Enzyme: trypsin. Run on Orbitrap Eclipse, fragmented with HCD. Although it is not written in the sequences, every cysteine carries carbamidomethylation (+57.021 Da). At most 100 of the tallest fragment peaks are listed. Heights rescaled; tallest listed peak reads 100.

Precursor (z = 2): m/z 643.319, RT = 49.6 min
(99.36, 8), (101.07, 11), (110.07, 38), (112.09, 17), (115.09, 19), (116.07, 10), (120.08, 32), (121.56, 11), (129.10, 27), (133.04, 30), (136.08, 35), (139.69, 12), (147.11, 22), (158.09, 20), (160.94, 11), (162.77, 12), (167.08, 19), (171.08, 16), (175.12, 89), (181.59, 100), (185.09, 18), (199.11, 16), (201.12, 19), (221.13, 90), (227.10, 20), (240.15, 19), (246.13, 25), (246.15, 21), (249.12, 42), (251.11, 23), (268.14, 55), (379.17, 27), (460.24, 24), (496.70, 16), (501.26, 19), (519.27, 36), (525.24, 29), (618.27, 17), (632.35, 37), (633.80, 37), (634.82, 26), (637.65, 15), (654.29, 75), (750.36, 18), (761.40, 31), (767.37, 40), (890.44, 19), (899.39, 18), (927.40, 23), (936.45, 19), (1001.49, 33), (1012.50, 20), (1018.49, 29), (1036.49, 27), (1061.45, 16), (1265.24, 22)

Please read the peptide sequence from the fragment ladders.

The precursor, m/z 643.319 with charge state 2+, has neutral mass 1284.623 Da.

Reading the y ions from the C-terminus, with water plus a proton (19.018) as the start:
y1 175.12: +156.10 = R
y2 246.15: +71.03 = A
y4 519.27: +273.12 = tentatively C(+57.02) + L/I, or S + W, order unknown
y5 632.35: +113.08 = L/I
y6 761.40: +129.05 = E
y7 890.44: +129.04 = E
y8 1018.49: +128.05 = Q
Intact peptide (MH+) less the final y ion: 267.14 = a stretch that the mass alone does not identify

b ions, from the N-terminus, starting at a proton (1.007):
b(n) 268.14: +267.13 = a stretch that the mass alone does not identify
b(n) 525.24: +257.10 = tentatively A + W, or C(+57.02) + P, or E + Q, order unknown
b(n) 654.29: +129.05 = E
b(n) 767.37: +113.08 = L/I
b(n) 927.40: +160.03 = C(+57.02)
From: last b ion; to: whole peptide (MH+ - H2O); difference: 340.22 = a stretch that the mass alone does not identify

The complement of y 246.15 lies 113.09 from b 927.40: L/I

The steps fix (267.13 Da)QEELCLAR, where a mass stands for residues that they leave open. L is written for L/I.

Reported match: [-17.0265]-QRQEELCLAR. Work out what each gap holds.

The gap of 267.13 is [-17.0265]-QR, calculated 267.133.
Peptide mass: 1284.624 Da (calculated).

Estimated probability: 0.99
Identified fragments: imm(Q) 101.07 | imm(R-NH3) 112.09 | imm(C(cam)) 133.04 | y1-NH3 158.09 | y1 175.12 | a2 240.15 | y2 246.15 | b2-NH3 251.11 | b2 268.14 | b3-NH3 379.17 | y4-H2O 501.26 | y4 519.27 | b4 525.24 | y5 632.35 | p-NH3++ 634.82 | b5 654.29 | y6 761.40 | b6 767.37 | y7 890.44 | b7 927.40 | y8 1018.49